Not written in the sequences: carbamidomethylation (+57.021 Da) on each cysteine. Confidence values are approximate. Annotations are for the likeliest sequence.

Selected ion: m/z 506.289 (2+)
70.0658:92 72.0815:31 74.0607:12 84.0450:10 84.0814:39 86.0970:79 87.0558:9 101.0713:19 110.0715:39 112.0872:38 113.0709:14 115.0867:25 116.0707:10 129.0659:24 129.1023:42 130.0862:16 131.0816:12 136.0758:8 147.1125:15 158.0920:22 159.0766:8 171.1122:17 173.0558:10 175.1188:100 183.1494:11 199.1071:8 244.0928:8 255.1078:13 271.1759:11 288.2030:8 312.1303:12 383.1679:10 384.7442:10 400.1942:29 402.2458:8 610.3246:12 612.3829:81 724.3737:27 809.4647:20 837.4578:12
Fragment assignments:
y1 +R 175.1188
y2 +L 288.2030
y3 +N 402.2458
y5 +PI 612.3829
y6^2 +R 384.7442
b2 +AG 129.0659
b3 +D 244.0928
b4 +R 400.1942
b6 +PI 610.3246
b7 +N 724.3737
b8 +L 837.4578
y1-NH3 158.0920
y2-NH3 271.1759
b4-NH3 383.1679
a2 101.0713
a8 809.4647
internal GD 173.0558
imm. P 70.0658
imm. L/I 86.0970
imm. N 87.0558
imm. R-NH3 112.0872
Best match: AGDRPINLR
Estimated confidence: 99%
PTMs: none
Cleavages seen: 6 of 8
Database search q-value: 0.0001
From protein: Right origin-binding protein (rob, P0ACI1)
Position in protein: 272-280
Stretches of unproven order: A1-G2, P5-I6

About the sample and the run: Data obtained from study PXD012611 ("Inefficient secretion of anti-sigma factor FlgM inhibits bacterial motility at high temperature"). Organism of origin: Escherichia coli. Experimental condition: run type: fraction series; material: cells; pool: peptides of all growth temperatures (37°C and 42°C); extract: high pH reversed-phase peptide fraction. Protein digestion was performed with trypsin. Instrument | Q Exactive.